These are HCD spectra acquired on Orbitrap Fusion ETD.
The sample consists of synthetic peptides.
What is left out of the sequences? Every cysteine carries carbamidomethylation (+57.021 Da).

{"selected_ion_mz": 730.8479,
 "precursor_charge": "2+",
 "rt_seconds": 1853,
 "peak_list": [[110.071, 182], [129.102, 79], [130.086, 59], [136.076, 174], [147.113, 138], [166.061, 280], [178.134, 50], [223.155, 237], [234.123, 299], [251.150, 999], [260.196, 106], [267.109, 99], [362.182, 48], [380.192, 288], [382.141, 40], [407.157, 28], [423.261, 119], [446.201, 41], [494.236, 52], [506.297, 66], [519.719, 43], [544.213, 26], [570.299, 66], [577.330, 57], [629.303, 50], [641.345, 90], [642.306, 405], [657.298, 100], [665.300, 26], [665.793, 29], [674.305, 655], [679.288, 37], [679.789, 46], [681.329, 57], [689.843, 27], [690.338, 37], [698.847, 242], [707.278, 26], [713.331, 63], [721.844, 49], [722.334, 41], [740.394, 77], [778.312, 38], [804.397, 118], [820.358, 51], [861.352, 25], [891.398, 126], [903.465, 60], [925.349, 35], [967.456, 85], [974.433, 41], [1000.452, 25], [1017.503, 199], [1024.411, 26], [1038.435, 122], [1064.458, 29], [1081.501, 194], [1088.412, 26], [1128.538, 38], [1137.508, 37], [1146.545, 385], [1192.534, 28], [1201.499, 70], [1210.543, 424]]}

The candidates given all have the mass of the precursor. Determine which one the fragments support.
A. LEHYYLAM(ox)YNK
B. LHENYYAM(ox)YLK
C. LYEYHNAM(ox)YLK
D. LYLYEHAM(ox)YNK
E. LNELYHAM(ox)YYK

Selected: B, LHENYYAM(ox)YLK. Count of matched b and y ions: 5 for A, 19 for B, 12 for C, 3 for D and 2 for E.

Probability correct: 0.99
Annotated peaks:
  147.11 y1
  260.20 y2
  423.26 y3
  570.30 y4
  804.40 y6
  967.46 y7
  1081.50 y8
  1210.54 y9
  674.31 y10²⁺
  251.15 b2
  380.19 b3
  494.24 b4
  657.30 b5
  820.36 b6
  891.40 b7
  446.20 b7²⁺
  1038.44 b8
  519.72 b8²⁺
  1201.50 b9
  129.10 y1-H2O
  130.09 y1-NH3
  506.30 y4-CH4SO
  577.33 y5-CH4SO
  740.39 y6-CH4SO
  903.47 y7-CH4SO
  1017.50 y8-CH4SO
  1146.55 y9-CH4SO
  1192.53 y9-H2O
  642.31 y10-CH4SO²⁺
  665.30 y10-H2O²⁺
  665.79 y10-NH3²⁺
  362.18 b3-H2O
  974.43 b8-CH4SO
  1137.51 b9-CH4SO
  223.16 a2
  629.30 a5
  698.85 prec-CH4SO²⁺
  721.84 prec-H2O²⁺
  722.33 prec-NH3²⁺
  267.11 HE internal
  382.14 YAM(ox) internal
  407.16 ENY internal
  544.21 HENY internal
  110.07 imm(H)
  136.08 imm(Y)